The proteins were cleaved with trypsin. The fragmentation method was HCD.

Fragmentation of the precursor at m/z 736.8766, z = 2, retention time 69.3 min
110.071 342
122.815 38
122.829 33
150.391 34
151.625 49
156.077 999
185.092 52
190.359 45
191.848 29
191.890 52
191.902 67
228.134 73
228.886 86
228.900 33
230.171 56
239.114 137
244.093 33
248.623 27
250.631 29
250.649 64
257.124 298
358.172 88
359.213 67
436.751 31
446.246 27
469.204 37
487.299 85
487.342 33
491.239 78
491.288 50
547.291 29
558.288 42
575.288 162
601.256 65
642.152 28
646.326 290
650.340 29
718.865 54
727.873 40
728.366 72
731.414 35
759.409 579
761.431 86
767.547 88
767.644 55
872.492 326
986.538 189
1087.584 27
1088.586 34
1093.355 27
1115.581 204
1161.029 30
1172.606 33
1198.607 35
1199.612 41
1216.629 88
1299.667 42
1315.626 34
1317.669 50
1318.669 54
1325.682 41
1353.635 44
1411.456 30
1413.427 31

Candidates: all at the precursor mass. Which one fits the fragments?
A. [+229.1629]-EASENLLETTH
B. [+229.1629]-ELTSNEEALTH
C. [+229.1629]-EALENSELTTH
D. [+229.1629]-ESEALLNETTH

Option: D; peptide: [+229.1629]-ESEALLNETTH.

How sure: 0.99
Annotated peaks: 110.071 = Imm-H, 156.077 = y(1), 228.134 = internal-LN, 230.171 = whole tag, 239.114 = y(2)-H2O, 244.093 = internal-NE, 257.124 = y(2), 358.172 = y(3), 359.213 = b(1), 446.246 = b(2), 469.204 = y(4)-H2O, 547.291 = a(3), 575.288 = b(3), 601.256 = y(5), 646.326 = b(4), 727.873 = parent-H2O^2, 728.366 = parent-NH3^2, 731.414 = a(5), 759.409 = b(5), 872.492 = b(6), 986.538 = b(7), 1087.584 = a(8), 1088.586 = a(8) isotope, 1115.581 = b(8), 1198.607 = b(9)-H2O, 1199.612 = b(9)-NH3, 1216.629 = b(9), 1299.667 = b(10)-H2O, 1317.669 = b(10), 1318.669 = b(10) isotope